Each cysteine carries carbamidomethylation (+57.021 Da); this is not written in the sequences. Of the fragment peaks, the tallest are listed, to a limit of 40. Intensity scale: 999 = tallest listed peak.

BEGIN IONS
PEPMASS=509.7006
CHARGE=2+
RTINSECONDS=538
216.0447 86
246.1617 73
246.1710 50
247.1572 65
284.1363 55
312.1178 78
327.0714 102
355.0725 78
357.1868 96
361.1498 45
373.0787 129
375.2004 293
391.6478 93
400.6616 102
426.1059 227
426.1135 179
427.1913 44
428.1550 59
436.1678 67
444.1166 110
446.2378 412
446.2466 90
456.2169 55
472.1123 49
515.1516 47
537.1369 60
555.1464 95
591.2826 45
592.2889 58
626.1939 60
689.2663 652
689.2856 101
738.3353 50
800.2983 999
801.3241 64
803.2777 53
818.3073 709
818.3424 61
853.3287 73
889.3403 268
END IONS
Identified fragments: {"y3 +EAR": 375.2004, "y4 +A": 446.2378, "y5 +Y(ph)": 689.2663, "y6 +E": 818.3073, "y7 +A": 889.3403, "y3-18": 357.1868, "y6-18": 800.2983, "y7-18(2+)": 436.1678, "b3-18": 312.1178, "b4-18": 555.1464, "b5-18": 626.1939, "internal EY(ph)-18": 355.0725, "internal EY(ph)": 373.0787, "internal AEY(ph)-18": 426.1059, "internal AEY(ph)": 444.1166, "internal AEY(ph)A": 515.1516}
Best match: EAEY(ph)AEAR
Probability correct: 99%
Modified residues: phosphorylation on Y4
Mass error: +6.1 ppm
Explained intensity: 72%
Cleavages seen: 5 of 7
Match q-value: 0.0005
From protein: SUZ RNA-binding domain-containing (SZRD1, Q7Z422)
Position in protein: 92-99
Organism: Homo sapiens
Precursor neutral mass: 1017.387 Da

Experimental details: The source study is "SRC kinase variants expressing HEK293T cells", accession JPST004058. The sample analysed here came from Homo sapiens. Lysate digested with EasyPep Mini kit; phosphopeptides enriched with High-Select TiO2 kit; LC-MS/MS. Sample conditions: strain: HEK293T; material: cell lysate; extract: TiO2 phosphopeptide enrichment. Digested with trypsin.